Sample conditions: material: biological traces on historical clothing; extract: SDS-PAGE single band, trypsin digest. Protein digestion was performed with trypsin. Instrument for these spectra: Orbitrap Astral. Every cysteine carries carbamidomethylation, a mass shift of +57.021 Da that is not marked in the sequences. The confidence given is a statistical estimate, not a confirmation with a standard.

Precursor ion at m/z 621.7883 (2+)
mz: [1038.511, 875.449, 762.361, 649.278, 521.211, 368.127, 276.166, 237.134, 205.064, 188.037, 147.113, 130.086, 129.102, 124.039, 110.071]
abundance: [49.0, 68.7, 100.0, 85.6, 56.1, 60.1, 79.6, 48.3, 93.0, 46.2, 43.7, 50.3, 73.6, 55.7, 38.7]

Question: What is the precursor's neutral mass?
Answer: The calculation (m/z − 1.00728) × 2 returns 1241.562 Da.

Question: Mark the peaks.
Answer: 276.17 y2, 649.28 y5, 762.36 y6, 875.45 y7, 1038.51 y8, 205.06 b2, 368.13 b3

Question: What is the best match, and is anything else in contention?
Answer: GM(ox)YLLEEDTR, high

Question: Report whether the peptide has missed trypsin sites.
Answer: Missed sites: 0.

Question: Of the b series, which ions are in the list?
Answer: b2 and b3.

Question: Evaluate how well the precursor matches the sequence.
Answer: The calculated m/z is 621.7872, so the error is +1.8 ppm.